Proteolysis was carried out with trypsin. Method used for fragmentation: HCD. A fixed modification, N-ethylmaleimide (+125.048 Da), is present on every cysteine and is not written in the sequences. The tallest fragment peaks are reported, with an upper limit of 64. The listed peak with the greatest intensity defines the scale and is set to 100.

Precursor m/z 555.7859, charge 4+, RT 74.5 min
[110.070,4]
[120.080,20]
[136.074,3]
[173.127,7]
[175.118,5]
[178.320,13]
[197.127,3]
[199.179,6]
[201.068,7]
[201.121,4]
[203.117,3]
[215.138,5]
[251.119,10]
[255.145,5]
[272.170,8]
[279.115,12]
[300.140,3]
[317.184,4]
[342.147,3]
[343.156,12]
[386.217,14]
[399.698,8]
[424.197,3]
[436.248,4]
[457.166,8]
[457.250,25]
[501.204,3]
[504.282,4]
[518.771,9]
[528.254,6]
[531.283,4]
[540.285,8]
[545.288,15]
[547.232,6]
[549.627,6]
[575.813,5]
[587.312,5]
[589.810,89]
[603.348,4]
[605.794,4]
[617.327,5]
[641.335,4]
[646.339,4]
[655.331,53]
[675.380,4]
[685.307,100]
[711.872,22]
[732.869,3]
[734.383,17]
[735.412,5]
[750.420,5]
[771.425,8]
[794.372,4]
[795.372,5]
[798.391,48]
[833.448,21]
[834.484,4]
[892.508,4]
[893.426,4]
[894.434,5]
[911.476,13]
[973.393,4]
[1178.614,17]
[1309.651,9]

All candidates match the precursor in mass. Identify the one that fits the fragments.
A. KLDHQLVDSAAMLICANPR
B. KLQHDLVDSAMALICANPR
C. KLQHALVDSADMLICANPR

A, KLDHQLVDSAAMLICANPR.

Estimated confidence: near certain
Interpreted peaks:
ion	m/z
y1+	175.118
y2+	272.170
y3+	386.217
y4+	457.250
y5+	685.307
y5++	343.156
y6+	798.391
y6++	399.698
y7+	911.476
b6+	735.412
b7+	834.484
b9++	518.771
b11+	1178.614
b11++	589.810
b12+	1309.651
b12++	655.331
b13++	711.872
y2-NH3+	255.145
b10-H2O++	545.288
IC internal	342.147
Imm-H	110.070